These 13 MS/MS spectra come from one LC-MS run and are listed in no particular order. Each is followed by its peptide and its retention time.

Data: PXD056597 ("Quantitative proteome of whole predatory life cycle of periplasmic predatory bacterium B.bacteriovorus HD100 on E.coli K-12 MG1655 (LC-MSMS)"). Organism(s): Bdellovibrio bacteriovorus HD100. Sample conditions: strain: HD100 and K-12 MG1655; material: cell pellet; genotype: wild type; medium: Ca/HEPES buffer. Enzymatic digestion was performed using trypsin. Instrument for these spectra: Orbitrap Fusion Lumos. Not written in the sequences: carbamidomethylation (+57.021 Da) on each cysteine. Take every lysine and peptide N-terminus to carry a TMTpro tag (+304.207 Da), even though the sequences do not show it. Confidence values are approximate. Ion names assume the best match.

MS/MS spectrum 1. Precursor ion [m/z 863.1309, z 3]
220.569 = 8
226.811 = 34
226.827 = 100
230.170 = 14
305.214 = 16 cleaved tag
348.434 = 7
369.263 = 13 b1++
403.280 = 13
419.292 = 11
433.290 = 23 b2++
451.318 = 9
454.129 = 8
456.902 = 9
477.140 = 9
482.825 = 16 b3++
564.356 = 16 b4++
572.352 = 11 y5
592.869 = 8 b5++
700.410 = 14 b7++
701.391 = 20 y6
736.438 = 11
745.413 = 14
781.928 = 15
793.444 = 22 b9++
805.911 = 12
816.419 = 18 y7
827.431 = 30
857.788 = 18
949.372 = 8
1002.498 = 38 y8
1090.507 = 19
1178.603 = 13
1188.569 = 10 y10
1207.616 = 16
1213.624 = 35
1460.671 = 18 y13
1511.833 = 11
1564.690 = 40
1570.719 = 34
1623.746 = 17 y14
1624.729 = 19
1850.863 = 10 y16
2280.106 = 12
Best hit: KQVYGTNADWDENGILR (prob. 0.99)
Retention time: 65.5 min

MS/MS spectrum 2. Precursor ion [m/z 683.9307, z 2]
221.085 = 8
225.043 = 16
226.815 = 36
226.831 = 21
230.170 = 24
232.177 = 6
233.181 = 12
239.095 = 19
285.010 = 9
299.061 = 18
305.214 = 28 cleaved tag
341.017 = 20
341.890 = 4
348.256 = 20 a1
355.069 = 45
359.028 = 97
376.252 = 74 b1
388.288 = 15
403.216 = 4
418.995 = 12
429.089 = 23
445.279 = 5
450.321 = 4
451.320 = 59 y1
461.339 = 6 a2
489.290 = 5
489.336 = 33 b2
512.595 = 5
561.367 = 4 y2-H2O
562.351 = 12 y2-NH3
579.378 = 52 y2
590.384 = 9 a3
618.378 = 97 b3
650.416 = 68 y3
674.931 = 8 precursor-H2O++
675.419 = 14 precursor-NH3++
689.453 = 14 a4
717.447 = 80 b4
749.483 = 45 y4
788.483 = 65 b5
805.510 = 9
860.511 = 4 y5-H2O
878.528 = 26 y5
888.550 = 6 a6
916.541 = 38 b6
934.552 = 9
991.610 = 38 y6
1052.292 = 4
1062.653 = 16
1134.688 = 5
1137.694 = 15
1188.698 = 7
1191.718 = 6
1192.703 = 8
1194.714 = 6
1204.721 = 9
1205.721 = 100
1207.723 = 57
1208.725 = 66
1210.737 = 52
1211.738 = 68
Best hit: ALEVAQK (prob. 0.99)
Retention time: 53.9 min

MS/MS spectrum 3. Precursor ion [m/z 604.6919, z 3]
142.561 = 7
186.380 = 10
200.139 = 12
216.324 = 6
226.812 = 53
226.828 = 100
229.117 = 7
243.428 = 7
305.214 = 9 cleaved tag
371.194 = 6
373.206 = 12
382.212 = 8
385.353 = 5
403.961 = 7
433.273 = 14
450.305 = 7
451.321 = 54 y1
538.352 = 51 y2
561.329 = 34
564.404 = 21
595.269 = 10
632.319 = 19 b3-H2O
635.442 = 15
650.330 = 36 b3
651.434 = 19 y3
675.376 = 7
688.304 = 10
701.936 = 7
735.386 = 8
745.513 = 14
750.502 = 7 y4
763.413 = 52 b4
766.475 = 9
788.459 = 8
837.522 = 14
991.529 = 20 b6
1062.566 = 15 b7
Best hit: DETILDAVLSK (prob. 0.99)
Retention time: 87.7 min

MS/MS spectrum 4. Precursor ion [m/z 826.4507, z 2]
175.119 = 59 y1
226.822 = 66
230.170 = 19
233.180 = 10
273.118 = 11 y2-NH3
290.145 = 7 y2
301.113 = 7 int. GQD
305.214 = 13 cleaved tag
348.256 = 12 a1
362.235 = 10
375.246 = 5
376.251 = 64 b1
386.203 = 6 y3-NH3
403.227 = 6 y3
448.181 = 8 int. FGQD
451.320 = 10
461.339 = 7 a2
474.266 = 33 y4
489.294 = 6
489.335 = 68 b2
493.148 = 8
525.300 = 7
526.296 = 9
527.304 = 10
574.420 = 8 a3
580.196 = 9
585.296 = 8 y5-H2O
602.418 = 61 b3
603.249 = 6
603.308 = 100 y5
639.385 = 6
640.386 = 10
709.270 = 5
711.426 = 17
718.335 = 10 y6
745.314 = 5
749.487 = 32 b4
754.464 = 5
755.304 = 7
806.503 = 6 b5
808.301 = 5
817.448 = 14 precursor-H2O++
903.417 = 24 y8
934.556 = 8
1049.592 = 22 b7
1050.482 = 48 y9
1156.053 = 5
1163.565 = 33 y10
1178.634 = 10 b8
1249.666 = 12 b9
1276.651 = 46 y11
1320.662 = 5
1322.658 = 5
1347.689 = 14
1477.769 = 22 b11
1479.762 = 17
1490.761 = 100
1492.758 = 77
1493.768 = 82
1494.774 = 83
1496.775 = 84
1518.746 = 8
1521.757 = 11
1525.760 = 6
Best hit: ALIFGQDEAIDR (prob. 0.99)
Retention time: 72.5 min

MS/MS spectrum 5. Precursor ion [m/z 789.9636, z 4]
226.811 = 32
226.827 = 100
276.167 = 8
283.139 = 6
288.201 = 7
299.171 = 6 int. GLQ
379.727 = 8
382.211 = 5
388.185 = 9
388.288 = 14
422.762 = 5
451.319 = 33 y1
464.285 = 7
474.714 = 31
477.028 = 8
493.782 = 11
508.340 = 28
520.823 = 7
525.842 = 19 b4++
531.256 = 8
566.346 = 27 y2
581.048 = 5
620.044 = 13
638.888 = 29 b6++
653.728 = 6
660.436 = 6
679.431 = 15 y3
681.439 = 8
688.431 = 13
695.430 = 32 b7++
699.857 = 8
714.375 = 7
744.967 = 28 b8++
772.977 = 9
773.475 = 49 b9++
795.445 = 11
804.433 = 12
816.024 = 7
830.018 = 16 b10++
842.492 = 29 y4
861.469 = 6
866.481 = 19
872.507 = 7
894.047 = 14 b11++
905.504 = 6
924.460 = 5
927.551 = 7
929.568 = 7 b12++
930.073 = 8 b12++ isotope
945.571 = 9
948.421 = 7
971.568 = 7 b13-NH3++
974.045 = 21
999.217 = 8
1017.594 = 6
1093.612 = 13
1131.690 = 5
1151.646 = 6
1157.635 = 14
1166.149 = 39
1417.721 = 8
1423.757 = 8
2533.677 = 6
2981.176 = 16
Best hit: EKIAPEIVGLQATEQVYIDK (prob. 0.99)
Retention time: 82.8 min

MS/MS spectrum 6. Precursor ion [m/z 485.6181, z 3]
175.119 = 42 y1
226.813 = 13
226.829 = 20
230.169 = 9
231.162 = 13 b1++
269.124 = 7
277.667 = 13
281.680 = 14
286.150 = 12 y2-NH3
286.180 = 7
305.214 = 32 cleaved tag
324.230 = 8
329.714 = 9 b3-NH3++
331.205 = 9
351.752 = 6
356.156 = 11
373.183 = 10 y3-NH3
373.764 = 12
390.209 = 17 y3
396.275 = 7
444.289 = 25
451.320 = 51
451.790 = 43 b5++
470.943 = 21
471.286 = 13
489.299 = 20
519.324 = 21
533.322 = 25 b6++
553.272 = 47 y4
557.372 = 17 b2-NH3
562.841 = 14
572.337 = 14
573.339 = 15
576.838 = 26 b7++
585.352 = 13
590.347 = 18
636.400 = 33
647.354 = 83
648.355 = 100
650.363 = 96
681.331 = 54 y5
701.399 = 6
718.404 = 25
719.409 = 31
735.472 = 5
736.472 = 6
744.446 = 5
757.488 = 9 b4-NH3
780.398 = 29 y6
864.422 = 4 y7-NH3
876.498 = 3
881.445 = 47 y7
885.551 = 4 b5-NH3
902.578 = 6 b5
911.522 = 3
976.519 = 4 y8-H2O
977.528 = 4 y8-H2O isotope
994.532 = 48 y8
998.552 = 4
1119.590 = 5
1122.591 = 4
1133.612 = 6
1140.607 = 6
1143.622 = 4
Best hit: RITVQYSQR (prob. 0.99)
Retention time: 40.1 min

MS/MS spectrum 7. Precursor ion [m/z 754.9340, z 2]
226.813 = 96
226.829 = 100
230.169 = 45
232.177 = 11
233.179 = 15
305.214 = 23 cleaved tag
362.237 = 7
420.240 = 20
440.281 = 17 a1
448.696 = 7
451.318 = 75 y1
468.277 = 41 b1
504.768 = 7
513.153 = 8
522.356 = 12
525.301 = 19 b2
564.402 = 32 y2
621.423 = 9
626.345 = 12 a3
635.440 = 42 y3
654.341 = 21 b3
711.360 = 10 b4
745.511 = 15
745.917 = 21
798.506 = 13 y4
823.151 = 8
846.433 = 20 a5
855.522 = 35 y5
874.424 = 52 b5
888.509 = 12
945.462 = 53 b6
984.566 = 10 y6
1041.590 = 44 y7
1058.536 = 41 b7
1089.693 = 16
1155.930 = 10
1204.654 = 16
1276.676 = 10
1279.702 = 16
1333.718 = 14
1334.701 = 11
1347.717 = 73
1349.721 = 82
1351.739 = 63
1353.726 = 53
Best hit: YGEGYALK (prob. 0.99)
Retention time: 58.2 min

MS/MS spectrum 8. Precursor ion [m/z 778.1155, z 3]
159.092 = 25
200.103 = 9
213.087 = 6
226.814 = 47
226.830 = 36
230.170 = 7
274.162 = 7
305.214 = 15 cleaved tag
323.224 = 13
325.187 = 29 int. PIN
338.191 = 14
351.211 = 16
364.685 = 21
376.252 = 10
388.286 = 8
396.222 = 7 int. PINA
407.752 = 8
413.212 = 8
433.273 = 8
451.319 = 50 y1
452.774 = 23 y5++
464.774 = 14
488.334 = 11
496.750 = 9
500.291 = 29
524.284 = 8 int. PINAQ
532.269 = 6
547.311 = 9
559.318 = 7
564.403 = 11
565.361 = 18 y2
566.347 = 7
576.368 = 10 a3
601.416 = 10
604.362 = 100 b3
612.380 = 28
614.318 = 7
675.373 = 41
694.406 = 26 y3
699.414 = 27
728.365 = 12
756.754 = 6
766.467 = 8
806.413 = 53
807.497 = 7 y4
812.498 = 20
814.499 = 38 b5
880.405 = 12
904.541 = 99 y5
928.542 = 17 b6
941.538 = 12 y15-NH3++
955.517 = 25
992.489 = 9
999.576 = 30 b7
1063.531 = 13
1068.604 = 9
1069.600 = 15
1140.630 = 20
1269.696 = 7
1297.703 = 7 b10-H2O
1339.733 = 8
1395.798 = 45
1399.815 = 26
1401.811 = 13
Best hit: EGLPINAQTSIPLENK (prob. 0.99)
Likely also present: QNQMWAQAQELSPQVIR [z=3] - 547.311 b2, 612.380 y5, 675.373 b3, 699.414 y6, 806.413 b4, 812.498 y7, 992.489 b5, 1063.531 b6, 1069.600 y9, 1140.630 y10, 1339.733 y12
Retention time: 74.6 min

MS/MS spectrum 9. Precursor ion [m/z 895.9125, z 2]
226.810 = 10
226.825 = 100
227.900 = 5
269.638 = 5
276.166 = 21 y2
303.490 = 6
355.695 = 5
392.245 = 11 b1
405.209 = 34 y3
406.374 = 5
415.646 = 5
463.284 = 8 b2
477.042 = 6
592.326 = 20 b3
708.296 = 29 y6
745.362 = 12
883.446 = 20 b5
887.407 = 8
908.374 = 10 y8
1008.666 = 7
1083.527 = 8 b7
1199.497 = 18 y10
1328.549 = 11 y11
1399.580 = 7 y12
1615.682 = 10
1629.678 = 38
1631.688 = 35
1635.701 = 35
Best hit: SAEYQAEGMDETR (prob. 0.99)
Retention time: 40.3 min

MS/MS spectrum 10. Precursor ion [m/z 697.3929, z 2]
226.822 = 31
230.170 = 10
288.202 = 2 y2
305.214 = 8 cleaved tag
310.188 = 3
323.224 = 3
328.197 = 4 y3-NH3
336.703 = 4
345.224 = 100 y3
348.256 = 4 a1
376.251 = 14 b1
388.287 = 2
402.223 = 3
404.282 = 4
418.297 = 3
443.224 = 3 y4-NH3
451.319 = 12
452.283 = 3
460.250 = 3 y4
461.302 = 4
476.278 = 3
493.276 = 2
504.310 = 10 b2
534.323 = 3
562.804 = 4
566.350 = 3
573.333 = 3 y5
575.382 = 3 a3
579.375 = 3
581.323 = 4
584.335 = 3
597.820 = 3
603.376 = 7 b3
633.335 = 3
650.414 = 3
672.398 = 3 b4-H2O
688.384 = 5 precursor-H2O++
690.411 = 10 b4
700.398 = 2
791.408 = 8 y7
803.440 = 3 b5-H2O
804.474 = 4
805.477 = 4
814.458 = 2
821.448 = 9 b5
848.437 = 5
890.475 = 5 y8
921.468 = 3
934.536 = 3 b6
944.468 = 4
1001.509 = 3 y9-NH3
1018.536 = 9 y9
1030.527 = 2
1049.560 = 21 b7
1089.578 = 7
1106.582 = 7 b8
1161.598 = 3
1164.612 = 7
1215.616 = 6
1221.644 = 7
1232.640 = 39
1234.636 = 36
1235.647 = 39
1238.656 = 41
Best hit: AQVSMLDGIR (prob. 0.99)
Retention time: 65.4 min

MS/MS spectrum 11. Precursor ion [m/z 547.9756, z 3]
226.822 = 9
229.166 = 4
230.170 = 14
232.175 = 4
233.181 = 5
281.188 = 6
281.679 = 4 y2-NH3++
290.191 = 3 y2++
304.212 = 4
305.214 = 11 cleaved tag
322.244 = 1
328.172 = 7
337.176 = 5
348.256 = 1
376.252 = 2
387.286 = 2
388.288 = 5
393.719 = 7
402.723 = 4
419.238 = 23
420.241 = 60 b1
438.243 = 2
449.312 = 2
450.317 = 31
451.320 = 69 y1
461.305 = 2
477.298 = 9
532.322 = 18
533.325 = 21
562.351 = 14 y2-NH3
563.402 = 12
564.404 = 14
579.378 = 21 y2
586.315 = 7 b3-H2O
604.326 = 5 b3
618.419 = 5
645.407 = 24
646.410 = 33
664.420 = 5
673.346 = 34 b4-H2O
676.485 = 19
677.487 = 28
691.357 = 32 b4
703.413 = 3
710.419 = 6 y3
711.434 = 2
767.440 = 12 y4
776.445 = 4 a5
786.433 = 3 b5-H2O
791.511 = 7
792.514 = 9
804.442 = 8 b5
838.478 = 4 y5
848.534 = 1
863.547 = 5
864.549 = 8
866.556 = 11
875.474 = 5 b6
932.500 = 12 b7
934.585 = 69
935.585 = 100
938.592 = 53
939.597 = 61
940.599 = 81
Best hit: DPSSLAGMQK (prob. 0.99)
Retention time: 56.0 min

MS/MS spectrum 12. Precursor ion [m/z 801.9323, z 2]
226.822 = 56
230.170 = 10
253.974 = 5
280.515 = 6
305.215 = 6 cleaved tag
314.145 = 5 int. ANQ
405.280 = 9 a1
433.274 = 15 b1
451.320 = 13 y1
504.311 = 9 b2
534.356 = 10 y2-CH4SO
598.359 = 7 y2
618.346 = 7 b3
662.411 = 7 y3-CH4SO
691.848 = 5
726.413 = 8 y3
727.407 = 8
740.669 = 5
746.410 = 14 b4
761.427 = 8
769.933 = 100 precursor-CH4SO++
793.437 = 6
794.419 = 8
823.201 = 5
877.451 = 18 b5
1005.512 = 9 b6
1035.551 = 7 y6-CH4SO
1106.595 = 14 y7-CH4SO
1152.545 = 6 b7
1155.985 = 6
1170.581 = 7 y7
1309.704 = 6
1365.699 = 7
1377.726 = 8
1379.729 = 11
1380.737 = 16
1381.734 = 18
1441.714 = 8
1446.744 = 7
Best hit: QANQMQM(ox)K (prob. 0.99)
Retention time: 35.5 min

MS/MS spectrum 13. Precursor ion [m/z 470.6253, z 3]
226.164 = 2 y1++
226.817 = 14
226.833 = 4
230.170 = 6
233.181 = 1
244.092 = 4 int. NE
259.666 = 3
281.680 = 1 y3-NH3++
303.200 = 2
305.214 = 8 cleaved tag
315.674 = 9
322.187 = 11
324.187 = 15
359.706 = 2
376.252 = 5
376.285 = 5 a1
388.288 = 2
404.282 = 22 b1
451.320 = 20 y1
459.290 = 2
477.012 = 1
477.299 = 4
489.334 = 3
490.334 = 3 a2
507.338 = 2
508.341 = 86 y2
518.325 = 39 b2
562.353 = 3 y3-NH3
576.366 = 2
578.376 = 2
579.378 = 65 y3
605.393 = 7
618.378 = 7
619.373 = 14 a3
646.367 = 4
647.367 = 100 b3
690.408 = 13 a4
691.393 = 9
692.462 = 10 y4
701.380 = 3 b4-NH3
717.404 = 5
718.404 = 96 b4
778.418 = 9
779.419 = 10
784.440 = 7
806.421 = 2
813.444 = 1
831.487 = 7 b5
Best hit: VNEALAGK (prob. 0.99)
Retention time: 54.8 min